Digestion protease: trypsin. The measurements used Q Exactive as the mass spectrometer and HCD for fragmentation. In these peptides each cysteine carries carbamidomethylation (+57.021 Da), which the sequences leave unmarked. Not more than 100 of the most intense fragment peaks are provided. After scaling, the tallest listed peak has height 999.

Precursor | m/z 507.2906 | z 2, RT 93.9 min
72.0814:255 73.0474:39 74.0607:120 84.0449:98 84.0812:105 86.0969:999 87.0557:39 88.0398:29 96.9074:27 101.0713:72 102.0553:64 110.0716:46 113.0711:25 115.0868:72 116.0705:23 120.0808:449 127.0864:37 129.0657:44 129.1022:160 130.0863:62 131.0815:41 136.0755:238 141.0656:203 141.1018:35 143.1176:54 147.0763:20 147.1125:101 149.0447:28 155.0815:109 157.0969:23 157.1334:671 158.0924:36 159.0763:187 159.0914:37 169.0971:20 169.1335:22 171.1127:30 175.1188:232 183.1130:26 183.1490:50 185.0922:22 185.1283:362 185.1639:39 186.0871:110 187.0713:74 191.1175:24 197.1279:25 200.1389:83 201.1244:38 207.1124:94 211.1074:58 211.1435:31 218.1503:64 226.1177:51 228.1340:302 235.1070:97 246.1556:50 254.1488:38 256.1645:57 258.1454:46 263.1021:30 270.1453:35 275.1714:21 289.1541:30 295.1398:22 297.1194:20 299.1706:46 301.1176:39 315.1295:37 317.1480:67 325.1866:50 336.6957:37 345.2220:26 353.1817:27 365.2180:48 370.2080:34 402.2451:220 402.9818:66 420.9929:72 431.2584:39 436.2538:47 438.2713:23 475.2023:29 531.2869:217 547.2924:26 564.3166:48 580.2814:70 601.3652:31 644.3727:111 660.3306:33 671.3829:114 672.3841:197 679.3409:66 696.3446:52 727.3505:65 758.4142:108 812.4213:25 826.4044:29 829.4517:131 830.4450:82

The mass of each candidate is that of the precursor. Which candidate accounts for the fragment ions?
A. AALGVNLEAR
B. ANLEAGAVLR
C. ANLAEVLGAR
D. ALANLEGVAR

Answer: D

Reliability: almost certain
Matched peaks: 72.08 = imm V, 84.04 = imm E-H2O, 86.10 = imm L/I, 87.06 = imm N, 102.06 = imm E, 157.13 = a2, 158.09 = y1-NH3, 175.12 = y1, 185.13 = b2, 228.13 = internal GVA, 246.16 = y2, 256.16 = b3, 299.17 = internal LAN, 345.22 = y3, 353.18 = b4-NH3, 370.21 = b4, 402.25 = y4, 531.29 = y5, 644.37 = y6, 758.41 = y7, 812.42 = y8-NH3, 829.45 = y8